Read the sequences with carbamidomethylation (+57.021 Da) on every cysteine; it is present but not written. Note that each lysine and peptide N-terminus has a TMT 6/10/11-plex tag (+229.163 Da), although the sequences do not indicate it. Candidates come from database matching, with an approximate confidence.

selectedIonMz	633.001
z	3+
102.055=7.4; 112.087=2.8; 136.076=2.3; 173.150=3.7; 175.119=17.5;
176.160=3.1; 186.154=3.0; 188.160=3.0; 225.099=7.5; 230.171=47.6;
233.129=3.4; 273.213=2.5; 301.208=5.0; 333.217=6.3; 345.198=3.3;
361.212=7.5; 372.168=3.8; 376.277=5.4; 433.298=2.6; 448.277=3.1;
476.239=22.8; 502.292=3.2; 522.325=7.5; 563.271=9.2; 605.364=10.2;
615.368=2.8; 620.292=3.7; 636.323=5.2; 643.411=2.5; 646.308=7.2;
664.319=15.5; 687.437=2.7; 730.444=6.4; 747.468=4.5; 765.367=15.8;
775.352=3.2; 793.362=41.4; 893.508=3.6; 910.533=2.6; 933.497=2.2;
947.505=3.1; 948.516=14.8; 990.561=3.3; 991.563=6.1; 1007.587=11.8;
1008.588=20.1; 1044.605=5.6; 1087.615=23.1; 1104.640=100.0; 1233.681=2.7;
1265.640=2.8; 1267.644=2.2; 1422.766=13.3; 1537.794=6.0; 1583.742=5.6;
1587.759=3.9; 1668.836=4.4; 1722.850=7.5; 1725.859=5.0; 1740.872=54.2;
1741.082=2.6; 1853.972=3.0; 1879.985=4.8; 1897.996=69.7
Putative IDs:
* MDSTEPPYSQKR (prob. 99%)
Modifications: only the fixed ones; Elemental formula: C76[13C]8H135N19[15N]2O26S; Monoisotopic mass: 1895.9817 Da; Explained intensity: 54%; Bond coverage: 9 of 11; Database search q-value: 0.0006; Measured neutral mass: 1895.981 Da
Peak labels: y1 175.119 | y4 747.468 | y5 910.533 | y6 1007.587 | y7 1104.640 | y8 1233.681 | b1 361.212 | b2 476.239 | b3 563.271 | b4 664.319 | b5 793.362 | y3-NH3 643.411 | y4-NH3 730.444 | y5-NH3 893.508 | y6-NH3 990.561 | y7-NH3 1087.615 | b4-H2O 646.308 | b5-H2O 775.352 | a1 333.217 | a4 636.323 | a5 765.367 | Imm-E 102.055 | Imm-R-NH3 112.087 | Imm-Y 136.076 | intact tag 230.171

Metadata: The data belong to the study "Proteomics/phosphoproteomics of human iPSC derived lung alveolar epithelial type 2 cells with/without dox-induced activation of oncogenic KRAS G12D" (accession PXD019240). The sample originates from Homo sapiens. The protease here was trypsin. Instrument: Q Exactive HF-X. Where isotope peaks gave a fragment's charge, it was converted to its singly charged m/z.